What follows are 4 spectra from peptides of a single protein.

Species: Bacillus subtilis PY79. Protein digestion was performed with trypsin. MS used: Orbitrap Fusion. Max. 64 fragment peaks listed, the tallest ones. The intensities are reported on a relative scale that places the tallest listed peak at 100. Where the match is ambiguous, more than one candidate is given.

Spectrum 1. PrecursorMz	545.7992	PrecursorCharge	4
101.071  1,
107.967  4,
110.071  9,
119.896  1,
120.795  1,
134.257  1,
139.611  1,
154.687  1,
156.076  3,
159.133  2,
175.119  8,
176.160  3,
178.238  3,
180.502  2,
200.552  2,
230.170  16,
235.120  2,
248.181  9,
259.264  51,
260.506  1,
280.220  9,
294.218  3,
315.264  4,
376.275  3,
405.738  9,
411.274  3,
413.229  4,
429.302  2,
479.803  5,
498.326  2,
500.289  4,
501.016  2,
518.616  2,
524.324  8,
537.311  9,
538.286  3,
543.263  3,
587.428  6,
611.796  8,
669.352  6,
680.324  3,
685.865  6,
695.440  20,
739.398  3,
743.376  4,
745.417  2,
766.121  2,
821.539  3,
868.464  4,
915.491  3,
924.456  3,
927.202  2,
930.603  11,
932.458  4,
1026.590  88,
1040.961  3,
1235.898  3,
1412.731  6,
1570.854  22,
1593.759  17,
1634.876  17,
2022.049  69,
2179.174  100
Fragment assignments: y1 +R (175.12); y3 +YK(tmt) (695.44); y4^2+ +D (405.74); y6^2+ +C(cam)D (543.26); y7^2+ +H (611.80); y8^2+ +H (680.32); y10 +PH (1593.76); b1 +(tmt)-K(tmt) (587.43); b1^2+ (294.22); b3 +PH (821.54); b3^2+ (411.27); b4^2+ +H (479.80); b7^2+ +HC(cam)D (685.87); b8^2+ +D (743.38); imm(H) (110.07); tag ion (230.17)
Possible identities:
* (tmt)-K(tmt)PHHHC(cam)DDYK(tmt)R (confidence 0.99)

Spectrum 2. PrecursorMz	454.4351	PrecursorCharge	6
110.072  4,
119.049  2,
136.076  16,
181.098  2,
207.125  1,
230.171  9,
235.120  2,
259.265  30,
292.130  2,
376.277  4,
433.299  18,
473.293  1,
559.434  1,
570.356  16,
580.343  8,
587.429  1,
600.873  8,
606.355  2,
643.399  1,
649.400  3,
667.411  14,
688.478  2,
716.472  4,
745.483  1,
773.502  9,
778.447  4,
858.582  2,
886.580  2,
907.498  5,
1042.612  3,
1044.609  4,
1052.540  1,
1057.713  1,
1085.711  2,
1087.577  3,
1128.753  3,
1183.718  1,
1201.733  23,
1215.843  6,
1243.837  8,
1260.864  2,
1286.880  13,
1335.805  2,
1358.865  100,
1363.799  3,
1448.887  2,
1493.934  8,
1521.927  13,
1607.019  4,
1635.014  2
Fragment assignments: y1 +K(tmt) (376.28); y2 +G (433.30); y3 +H (570.36); y4 +P (667.41); y7 +YQE (1087.58); b1 +(tmt)-K(tmt) (587.43); b2 +E (716.47); b3 +G (773.50); b4 +L (886.58); b5 +K(tmt) (1243.84); b6 +D (1358.87); b7 +Y (1521.93); b8 +L (1635.01); y4-H2O (649.40); y5-H2O (778.45); a1 (559.43); a2 (688.48); a4 (858.58); a5 (1215.84); a7 (1493.93); a8 (1607.02); int PH-CO (207.13); int PH (235.12); int YQ (292.13); int K(tmt)D (473.29); int GLK(tmt)D (643.40); imm(H) (110.07); imm(Y) (136.08); tag ion (230.17)
Possible identities:
* (tmt)-K(tmt)EGLK(tmt)DYLYQEPHGK(tmt) (confidence 0.99)

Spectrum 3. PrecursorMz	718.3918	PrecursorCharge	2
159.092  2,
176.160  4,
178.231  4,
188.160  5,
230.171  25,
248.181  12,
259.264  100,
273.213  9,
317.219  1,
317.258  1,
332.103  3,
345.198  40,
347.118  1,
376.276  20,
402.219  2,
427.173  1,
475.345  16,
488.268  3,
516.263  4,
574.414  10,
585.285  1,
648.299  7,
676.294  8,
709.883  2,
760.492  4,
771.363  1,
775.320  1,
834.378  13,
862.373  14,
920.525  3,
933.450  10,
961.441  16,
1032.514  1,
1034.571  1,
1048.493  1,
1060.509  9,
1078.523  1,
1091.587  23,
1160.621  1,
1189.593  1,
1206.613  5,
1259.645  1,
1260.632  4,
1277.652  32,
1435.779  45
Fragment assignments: y1 +K(tmt) (376.28); y2 +V (475.35); y3 +V (574.41); y4 +W (760.49); y5 +C(cam) (920.53); y6 +N (1034.57); y7 +G (1091.59); b1 +(tmt)-D (345.20); b2 +G (402.22); b3 +N (516.26); b4 +C(cam) (676.29); b5 +W (862.37); b6 +V (961.44); b7 +V (1060.51); a3 (488.27); a4 (648.30); a5 (834.38); a6 (933.45); a7 (1032.51); p-NH3^2+ (709.88); p (1435.78); int GNC(cam) (332.10); imm(W) (159.09); tag ion (230.17)
Possible identities:
* (tmt)-DGNC(cam)WVVK(tmt) (confidence 0.99)

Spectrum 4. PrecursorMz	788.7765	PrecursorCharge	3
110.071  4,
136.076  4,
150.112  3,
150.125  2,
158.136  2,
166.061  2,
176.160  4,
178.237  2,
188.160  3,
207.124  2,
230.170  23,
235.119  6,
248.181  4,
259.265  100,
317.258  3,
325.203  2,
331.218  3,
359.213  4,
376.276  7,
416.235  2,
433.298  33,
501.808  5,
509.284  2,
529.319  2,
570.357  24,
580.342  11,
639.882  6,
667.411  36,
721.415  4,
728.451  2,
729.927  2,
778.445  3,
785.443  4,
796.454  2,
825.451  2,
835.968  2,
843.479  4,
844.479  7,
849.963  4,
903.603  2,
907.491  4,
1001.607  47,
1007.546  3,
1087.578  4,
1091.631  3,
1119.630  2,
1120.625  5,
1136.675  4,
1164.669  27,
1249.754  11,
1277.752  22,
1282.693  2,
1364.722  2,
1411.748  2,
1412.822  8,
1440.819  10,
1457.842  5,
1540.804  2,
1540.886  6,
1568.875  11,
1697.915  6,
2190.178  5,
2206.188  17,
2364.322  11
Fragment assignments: y1 +K(tmt) (376.28); y2 +G (433.30); y3 +H (570.36); y4 +P (667.41); y5 +E (796.45); y7 +YQ (1087.58); b1 +(tmt)-E (359.21); b2 +G (416.24); b3 +L (529.32); b5 +K(tmt)D (1001.61); b6 +Y (1164.67); b7 +L (1277.75); b8 +Y (1440.82); b9 +Q (1568.88); b10 +E (1697.92); y5-H2O (778.45); y6-NH3 (907.49); a1 (331.22); a6 (1136.68); a7 (1249.75); a8 (1412.82); a9 (1540.89); p (2364.32); int PH-CO (207.12); int PH (235.12); imm(H) (110.07); imm(Y) (136.08); tag ion (230.17)
Possible identities:
* (tmt)-EGLK(tmt)DYLYQEPHGK(tmt) (confidence 0.99)

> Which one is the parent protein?
Spore coat protein G (cotG, P39801).

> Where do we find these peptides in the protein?
KEGLKDYLYQEPHGK (18-32), EGLKDYLYQEPHGK (19-32), KPHHHCDDYKR (161-171), DGNCWVVK (184-191).

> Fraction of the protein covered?
Residues covered: 34; residues in the protein: 195; coverage: 17%.